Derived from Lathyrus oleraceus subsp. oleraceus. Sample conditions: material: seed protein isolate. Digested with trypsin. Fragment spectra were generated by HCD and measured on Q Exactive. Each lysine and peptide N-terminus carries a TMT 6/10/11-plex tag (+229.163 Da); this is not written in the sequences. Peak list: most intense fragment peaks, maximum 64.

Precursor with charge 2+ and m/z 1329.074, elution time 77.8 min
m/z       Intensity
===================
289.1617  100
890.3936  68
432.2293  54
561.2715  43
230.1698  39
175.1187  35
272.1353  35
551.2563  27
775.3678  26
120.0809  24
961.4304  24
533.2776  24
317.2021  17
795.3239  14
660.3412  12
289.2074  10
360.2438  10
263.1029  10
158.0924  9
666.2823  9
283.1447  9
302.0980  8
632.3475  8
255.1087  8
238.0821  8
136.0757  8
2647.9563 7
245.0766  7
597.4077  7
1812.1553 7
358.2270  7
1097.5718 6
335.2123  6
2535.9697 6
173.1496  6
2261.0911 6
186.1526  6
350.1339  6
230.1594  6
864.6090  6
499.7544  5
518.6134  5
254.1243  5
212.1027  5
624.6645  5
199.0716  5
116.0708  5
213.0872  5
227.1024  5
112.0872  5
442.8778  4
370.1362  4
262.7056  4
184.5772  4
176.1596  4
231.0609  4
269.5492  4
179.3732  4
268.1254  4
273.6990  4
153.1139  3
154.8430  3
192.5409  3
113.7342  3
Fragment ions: 112.09 [imm(R-NH3)], 120.08 [imm(F)], 136.08 [imm(Y)], 158.09 [y1-NH3], 175.12 [y1], 230.17 [intact tag], 231.06 [internal-DD], 245.08 [internal-DE], 263.10 [internal-FD], 272.14 [y2-NH3], 289.16 [y2], 289.21 [a1], 302.10 [internal-DDA], 317.20 [b1], 350.13 [internal-SFD], 432.23 [b2], 533.28 [a3], 551.26 [y4], 561.27 [b3], 632.35 [a4], 660.34 [b4], 666.28 [y5], 775.37 [b5], 795.32 [y6], 890.39 [b6], 961.43 [b7]
Match: SDEVDDAIFYESFDEDFDNR (0.99)
Chemical formula: C113[13C]4H162N25[15N]O45; Calculated monoisotopic mass: 2656.1292 Da; Intensity explained: 76%; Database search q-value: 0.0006; Observed mass: 2656.133 Da